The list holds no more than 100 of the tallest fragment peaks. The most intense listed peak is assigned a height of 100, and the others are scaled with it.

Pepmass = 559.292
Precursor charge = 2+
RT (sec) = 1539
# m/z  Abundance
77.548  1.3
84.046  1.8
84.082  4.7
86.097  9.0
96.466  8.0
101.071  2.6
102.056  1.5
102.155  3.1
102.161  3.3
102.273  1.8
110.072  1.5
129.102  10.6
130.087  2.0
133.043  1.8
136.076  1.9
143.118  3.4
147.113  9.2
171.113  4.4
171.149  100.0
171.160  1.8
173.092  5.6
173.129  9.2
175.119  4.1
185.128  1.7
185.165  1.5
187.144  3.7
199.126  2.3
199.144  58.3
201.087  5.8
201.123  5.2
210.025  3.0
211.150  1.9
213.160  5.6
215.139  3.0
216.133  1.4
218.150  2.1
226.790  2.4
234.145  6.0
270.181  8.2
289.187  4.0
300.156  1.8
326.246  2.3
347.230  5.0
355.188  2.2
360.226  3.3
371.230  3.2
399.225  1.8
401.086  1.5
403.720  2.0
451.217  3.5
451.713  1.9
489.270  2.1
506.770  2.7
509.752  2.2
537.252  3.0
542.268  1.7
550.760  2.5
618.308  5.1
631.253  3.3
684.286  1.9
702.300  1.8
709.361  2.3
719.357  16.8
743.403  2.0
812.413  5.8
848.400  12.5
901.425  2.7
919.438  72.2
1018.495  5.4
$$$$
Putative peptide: VVAETEEAAAK
Certainty: 0.99
Molecular formula: C47H80N12O19
Monoisotopic mass: 1116.5663 Da
Matched intensity: 74%
Bond coverage: 10 of 10
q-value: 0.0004
Source protein: Hydrolase (WBGene00107094, A0A2A6B4K0)
Taxon: Pristionchus pacificus
Explained peaks: 84.046 [imm. E-H2O] | 84.082 [imm. K-NH3] | 102.056 [imm. E] | 129.102 [y1-H2O] | 130.087 [y1-NH3] | 143.118 [int VA-CO] | 147.113 [y1] | 171.113 [int VA] | 171.149 [a2] | 173.092 [int AE-CO] | 199.144 [b2] | 201.087 [int AE] | 201.123 [y2-NH3] | 218.150 [y2] | 270.181 [b3] | 289.187 [y3] | 300.156 [int VAE] | 360.226 [y4] | 371.230 [a4] | 399.225 [b4] | 451.217 [y9-H2O++] | 451.713 [y9-NH3++] | 489.270 [y5] | 509.752 [y10++] | 618.308 [y6] | 719.357 [y7] | 848.400 [y8] | 901.425 [y9-H2O] | 919.438 [y9]

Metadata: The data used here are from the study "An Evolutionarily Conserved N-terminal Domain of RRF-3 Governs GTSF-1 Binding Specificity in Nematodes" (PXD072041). The study covers Caenorhabditis briggsae and Pristionchus pacificus. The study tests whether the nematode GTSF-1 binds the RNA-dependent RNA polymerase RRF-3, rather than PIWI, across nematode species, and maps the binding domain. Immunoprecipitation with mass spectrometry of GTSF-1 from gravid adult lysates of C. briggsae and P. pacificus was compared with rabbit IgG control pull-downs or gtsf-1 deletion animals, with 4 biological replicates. Gravid adult lysate immunoprecipitation; short SDS-PAGE run, in-gel trypsin digestion, StageTip desalting; nano-LC C18 94 min gradient on Q Exactive Plus, top 10 data-dependent acquisition, label-free quantification with MaxQuant. The sample: material: whole animals (gravid adults); genotype: wild type; treatment: IgG control (rabbit IgG); time: adult; extract: immunoprecipitation. The digest was prepared with trypsin. Which instrument and fragmentation? Q Exactive Plus and HCD.